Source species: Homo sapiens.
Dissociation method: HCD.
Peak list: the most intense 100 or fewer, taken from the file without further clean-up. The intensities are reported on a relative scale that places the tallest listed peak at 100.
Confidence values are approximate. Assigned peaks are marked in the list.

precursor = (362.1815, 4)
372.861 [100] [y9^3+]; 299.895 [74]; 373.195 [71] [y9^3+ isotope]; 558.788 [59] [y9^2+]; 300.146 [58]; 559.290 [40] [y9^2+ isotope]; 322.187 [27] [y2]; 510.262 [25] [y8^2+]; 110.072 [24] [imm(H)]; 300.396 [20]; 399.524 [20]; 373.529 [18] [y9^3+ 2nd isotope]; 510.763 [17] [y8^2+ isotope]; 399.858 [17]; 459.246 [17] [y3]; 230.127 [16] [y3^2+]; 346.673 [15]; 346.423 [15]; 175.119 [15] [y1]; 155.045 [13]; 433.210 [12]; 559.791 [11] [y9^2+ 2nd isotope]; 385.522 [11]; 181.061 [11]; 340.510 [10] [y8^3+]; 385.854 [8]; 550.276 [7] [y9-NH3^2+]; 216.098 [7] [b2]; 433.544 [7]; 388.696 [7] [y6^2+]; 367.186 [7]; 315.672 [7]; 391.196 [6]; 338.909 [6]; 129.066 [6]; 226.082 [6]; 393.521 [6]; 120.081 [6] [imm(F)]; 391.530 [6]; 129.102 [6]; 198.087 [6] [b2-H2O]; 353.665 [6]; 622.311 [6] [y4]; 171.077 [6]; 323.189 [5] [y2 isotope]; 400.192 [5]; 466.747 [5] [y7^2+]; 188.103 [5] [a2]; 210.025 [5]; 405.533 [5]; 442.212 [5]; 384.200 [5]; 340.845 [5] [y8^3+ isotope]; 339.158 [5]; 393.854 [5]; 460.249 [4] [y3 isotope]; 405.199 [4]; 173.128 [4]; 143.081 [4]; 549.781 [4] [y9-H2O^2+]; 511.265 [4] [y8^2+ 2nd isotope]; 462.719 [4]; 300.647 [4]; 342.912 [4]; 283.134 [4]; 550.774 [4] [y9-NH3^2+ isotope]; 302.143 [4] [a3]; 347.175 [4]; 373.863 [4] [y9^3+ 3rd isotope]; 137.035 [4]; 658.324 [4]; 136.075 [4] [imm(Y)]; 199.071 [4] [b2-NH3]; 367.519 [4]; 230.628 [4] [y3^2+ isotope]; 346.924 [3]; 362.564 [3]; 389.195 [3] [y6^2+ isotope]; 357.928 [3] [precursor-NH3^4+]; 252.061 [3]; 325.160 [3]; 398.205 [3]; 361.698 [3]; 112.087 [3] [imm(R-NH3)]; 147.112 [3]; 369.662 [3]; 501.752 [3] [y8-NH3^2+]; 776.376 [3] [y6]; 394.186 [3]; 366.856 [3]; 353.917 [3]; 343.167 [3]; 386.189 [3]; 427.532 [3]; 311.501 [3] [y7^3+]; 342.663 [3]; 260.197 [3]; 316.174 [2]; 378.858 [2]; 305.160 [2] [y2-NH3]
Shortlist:
- NTNPSRGPYHFR (confidence 0.99)
Formula: C63H92N22O18 | Theoretical neutral mass: 1444.6960 Da | Error: +0.6 ppm | Share of listed intensity explained: 54% | Cleavages seen: 9 of 11 | Order taken from the database: N1-T2, G7-P8